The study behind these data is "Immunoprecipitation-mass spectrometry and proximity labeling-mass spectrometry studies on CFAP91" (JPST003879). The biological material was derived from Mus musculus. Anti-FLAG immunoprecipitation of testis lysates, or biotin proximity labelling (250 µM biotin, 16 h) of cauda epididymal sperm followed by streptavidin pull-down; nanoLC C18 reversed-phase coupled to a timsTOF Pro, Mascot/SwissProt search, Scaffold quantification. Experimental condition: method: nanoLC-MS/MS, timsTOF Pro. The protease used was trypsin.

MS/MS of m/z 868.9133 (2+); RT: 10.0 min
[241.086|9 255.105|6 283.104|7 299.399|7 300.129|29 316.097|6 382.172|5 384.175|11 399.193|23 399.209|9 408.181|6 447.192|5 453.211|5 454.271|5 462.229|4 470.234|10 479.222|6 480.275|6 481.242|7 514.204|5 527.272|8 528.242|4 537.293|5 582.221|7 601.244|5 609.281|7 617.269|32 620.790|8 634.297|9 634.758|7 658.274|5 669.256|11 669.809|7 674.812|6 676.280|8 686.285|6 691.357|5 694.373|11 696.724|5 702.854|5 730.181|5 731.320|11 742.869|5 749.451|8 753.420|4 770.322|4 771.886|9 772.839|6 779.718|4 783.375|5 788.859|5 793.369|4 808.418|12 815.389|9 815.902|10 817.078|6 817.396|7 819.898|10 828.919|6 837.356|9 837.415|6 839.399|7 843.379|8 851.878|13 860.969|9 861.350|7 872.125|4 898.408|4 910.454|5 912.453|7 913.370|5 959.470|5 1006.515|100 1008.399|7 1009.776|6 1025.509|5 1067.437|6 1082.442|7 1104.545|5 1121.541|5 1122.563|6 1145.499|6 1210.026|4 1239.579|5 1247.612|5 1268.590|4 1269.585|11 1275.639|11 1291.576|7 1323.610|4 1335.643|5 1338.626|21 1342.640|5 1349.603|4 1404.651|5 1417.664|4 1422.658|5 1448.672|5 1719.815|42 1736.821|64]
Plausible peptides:
1) (cam)-NQVAM(ox)NPTNTIFDAK - 80%
Assignments: 283.104 -> b2-NH3; 300.129 -> b2; 382.172 -> b3-NH3; 399.193 -> b3; 453.211 -> b4-NH3; 462.229 -> y4-H2O; 470.234 -> b4; 617.269 -> b5; 634.297 -> y11^2; 669.809 -> y12^2; 694.373 -> y6; 731.320 -> b6; 783.375 -> y14^2; 808.418 -> y7; 1006.515 -> y9; 1239.579 -> b11-H2O; 1338.626 -> y12; 1404.651 -> b12; 1736.821 -> parent